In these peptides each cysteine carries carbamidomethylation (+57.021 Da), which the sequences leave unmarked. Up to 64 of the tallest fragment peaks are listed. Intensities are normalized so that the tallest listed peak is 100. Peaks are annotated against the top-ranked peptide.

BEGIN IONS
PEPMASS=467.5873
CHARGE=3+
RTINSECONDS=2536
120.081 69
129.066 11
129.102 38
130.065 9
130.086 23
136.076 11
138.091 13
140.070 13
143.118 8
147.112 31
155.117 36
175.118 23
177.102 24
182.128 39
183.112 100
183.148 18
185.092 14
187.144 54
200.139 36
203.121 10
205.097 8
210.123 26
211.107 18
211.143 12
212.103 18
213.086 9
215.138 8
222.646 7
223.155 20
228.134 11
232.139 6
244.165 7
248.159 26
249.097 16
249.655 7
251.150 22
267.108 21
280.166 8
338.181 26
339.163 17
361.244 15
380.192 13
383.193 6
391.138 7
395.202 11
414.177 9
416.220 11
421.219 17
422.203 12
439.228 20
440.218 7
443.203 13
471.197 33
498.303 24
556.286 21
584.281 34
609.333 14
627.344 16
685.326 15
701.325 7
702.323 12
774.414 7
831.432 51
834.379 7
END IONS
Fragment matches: 147.112 y1 | 248.159 y2 | 361.244 y3 | 498.303 y4 | 249.655 y4²⁺ | 831.432 y7 | 416.220 y7²⁺ | 228.134 b2 | 627.344 b6 | 774.414 b7 | 129.102 y1-H2O | 130.086 y1-NH3 | 210.123 b2-H2O | 211.107 b2-NH3 | 338.181 b3-H2O | 339.163 b3-NH3 | 439.228 b4-H2O | 609.333 b6-H2O | 200.139 a2 | 380.192 int EHI | 414.177 int FEH | 471.197 int GFEH | 120.081 imm F
First choice: QVQTIGFEHITK 0.99
Modifications: none; Chemical formula: C63H101N17O19; Monoisotopic mass: 1399.7460 Da; Precursor error: -4.2 ppm; Matched intensity: 43%; Bond coverage: 8 of 11; Protein: Tubulin-specific chaperone E (Tbce, Q8CIV8); Position in protein: 110-121

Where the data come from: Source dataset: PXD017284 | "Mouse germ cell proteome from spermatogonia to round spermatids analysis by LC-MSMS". This sample is of Mus musculus origin. Protein digestion was performed with trypsin. The measurements used Q Exactive HF as the mass spectrometer and HCD for fragmentation.